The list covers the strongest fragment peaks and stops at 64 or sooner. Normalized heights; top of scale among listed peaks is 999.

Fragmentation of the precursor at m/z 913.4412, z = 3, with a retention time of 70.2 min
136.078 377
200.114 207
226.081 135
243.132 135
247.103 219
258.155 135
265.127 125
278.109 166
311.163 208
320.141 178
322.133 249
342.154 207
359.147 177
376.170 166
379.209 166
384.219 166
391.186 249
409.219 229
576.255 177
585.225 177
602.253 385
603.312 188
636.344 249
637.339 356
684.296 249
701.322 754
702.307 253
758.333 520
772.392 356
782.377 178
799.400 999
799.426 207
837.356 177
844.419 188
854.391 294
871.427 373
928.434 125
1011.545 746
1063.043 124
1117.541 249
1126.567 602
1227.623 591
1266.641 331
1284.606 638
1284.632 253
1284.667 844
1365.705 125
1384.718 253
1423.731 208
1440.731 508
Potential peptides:
- [Carbamidomethyl]-STQNNVGLYTYGVGTDVLYNIFSR: low, 55%
Peak identities:
| m/z | ion |
|---|---|
| 136.078 | imm. Y |
| 278.109 | int. YN |
| 384.219 | int. NVGL |
| 409.219 | y3+ |
| 585.225 | b5-NH3+ |
| 602.253 | b5+ |
| 636.344 | y5+ |
| 684.296 | b6-NH3+ |
| 701.322 | b6+ |
| 758.333 | b7+ |
| 782.377 | y6-NH3+ |
| 799.400 | y6+ |
| 844.419 | y15-NH3++ |
| 854.391 | b8-NH3+ |
| 871.427 | b8+ |
| 1011.545 | y8+ |
| 1117.541 | b10-H2O+ |
| 1126.567 | y9+ |
| 1227.623 | y10+ |
| 1266.641 | y11-H2O+ |
| 1284.667 | y11+ |
| 1365.705 | y12-H2O+ |
| 1423.731 | y13-NH3+ |
| 1440.731 | y13+ |

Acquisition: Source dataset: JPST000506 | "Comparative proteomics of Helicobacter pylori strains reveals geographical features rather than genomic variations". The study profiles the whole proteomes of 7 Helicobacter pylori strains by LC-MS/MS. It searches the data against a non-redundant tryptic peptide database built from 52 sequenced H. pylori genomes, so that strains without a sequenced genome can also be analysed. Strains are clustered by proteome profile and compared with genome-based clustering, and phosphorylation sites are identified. Sample details: organism: Helicobacter pylori. Peptides were produced with trypsin as the protease.